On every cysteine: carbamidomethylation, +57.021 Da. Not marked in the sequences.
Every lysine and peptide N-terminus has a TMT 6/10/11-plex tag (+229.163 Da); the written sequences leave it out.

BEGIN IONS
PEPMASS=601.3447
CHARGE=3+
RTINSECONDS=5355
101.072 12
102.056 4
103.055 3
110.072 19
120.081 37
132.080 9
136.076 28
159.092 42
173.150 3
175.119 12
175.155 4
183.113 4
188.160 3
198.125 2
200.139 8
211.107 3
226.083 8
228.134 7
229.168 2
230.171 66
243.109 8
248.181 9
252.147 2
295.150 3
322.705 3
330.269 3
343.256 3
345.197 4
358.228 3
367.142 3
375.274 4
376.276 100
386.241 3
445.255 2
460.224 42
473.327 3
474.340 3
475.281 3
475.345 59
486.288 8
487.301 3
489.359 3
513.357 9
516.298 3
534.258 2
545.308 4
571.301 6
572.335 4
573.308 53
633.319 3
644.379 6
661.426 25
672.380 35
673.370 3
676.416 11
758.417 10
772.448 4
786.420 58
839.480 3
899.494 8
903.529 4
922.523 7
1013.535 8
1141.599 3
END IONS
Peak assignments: y1 = 376.276, whole tag = 230.171, y2 = 475.345, b5 = 786.420, b3 = 573.308, imm. W = 159.092, b2 = 460.224, b4 = 672.380, y3 = 661.426, imm. Q = 101.072, internal NQ = 243.109, b6 = 899.494, internal NI-CO = 200.139, b7 = 1013.535, internal NI = 228.134, a4 = 644.379, a3 = 545.308, y4-NH3 = 772.448, b1 = 345.197, y5 = 903.529, y3-NH3++ = 322.705, b8 = 1141.599
Ranked matches:
#1 DDLVNINQWVK (confidence 0.99)
PTMs: only the fixed ones
Monoisotopic mass: 1801.0140 Da
Error: -0.9 ppm
Explained intensity: 68%
Bonds covered: 10 of 10
Protein: Serpin domain-containing protein (SERPINF2, A0ABI8AJH7)
Protein positions: 207-217
Taxon: Felis catus

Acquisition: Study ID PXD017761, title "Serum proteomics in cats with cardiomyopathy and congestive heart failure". Taxonomy: Felis catus. Sample conditions: material: serum. The digestion used trypsin. Measurements were performed with Q Exactive as the instrument.